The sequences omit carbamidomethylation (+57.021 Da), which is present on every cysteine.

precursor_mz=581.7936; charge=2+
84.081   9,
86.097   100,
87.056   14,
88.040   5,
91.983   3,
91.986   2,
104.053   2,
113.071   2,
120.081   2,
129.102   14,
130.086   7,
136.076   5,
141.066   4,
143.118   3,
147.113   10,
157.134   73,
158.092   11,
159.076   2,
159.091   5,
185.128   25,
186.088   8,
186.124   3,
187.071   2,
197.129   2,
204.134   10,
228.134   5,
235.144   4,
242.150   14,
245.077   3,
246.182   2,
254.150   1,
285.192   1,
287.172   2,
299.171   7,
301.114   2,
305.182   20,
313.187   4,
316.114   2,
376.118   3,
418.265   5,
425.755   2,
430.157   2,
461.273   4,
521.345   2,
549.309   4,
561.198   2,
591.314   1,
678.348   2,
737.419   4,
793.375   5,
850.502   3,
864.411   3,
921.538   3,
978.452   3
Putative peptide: ALNADEMITGK [99%]
Mods: none
Molecular formula: C48H83N13O18S
Backbone bonds with an ion: 9 of 10
Source protein: RNA chaperone ProQ (proQ, A0AAW4AGL3)
Residues: 157-167
Protein's organism: Vibrio anguillarum
Observed mass: 1161.573 Da
Order taken from the database: A1-L2
Ion assignments: 86.097 is Imm-L/I, 157.134 is a2, 185.128 is b2, 305.182 is y3, 129.102 is y1-H2O, 87.056 is Imm-N, 158.092 is int(NA-CO), 147.113 is y1, 204.134 is y2, 84.081 is Imm-K-NH3, 186.088 is int(NA), 299.171 is b3, 130.086 is y1-NH3, 228.134 is int(LN), 418.265 is y4, 88.040 is Imm-D, 793.375 is y7, 141.066 is int(TG-H2O), 549.309 is y5, 245.077 is int(DE), 376.118 is int(DEM), 978.452 is y9, 186.124 is y2-H2O, 864.411 is y8, 430.157 is int(NADE), 187.071 is int(AD), 316.114 is int(ADE), 287.172 is y3-H2O, 678.348 is y6, 104.053 is Imm-M, 159.076 is int(TG), 301.114 is int(NAD)
Looks chimeric with: AGIALTDKFVK (2+), giving 242.150 is b3, 246.182 is y2, 313.187 is b4, 521.345 is y4, 737.419 is y6, 850.502 is y7, 921.538 is y8

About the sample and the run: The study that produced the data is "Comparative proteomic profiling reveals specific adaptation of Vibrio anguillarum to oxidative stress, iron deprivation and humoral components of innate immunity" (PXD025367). Sampled organism(s): Vibrio anguillarum. Cleaved with trypsin. The peptide ions were fragmented by HCD; the mass spectrometer was Q Exactive.